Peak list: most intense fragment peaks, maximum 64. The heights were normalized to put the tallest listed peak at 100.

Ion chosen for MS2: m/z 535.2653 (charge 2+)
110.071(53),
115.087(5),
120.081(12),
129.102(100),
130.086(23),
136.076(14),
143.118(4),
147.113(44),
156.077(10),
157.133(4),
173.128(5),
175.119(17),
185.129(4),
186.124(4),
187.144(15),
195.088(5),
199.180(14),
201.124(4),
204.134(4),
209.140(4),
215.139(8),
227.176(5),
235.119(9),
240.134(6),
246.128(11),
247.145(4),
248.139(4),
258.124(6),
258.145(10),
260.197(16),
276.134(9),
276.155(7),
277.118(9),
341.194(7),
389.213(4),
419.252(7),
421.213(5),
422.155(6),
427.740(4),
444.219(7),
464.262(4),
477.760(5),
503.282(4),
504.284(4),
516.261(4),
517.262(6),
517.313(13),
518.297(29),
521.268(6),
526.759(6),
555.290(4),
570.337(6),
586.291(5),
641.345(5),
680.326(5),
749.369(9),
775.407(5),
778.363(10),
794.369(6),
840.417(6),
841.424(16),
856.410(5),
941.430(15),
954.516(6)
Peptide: KYEEMLEK (99%)
Monoisotopic mass: 1068.5161 Da
Share of listed intensity explained: 36%
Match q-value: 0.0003
Peak annotations:
110.071(53) [?],
115.087(5) [?],
120.081(12) [?],
129.102(100) [y1-H2O],
130.086(23) [y1-NH3],
136.076(14) [Y immonium],
143.118(4) [?],
147.113(44) [y1],
156.077(10) [?],
157.133(4) [?],
173.128(5) [?],
175.119(17) [?],
185.129(4) [?],
186.124(4) [?],
187.144(15) [?],
195.088(5) [?],
199.180(14) [?],
201.124(4) [?],
204.134(4) [?],
209.140(4) [?],
215.139(8) [?],
227.176(5) [?],
235.119(9) [?],
240.134(6) [?],
246.128(11) [?],
247.145(4) [?],
248.139(4) [?],
258.124(6) [?],
258.145(10) [y2-H2O],
260.197(16) [?],
276.134(9) [?],
276.155(7) [y2],
277.118(9) [?],
341.194(7) [?],
389.213(4) [?],
419.252(7) [?],
421.213(5) [b3],
422.155(6) [int YEE],
427.740(4) [?],
444.219(7) [?],
464.262(4) [?],
477.760(5) [?],
503.282(4) [?],
504.284(4) [?],
516.261(4) [?],
517.262(6) [?],
517.313(13) [?],
518.297(29) [?],
521.268(6) [?],
526.759(6) [precursor-NH3++],
555.290(4) [?],
570.337(6) [?],
586.291(5) [?],
641.345(5) [?],
680.326(5) [?],
749.369(9) [?],
775.407(5) [?],
778.363(10) [y6],
794.369(6) [b6],
840.417(6) [?],
841.424(16) [?],
856.410(5) [?],
941.430(15) [y7],
954.516(6) [?]

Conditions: Enzyme used for proteolysis: trypsin. Mass spectrometer Orbitrap Exploris 480, fragmentation HCD.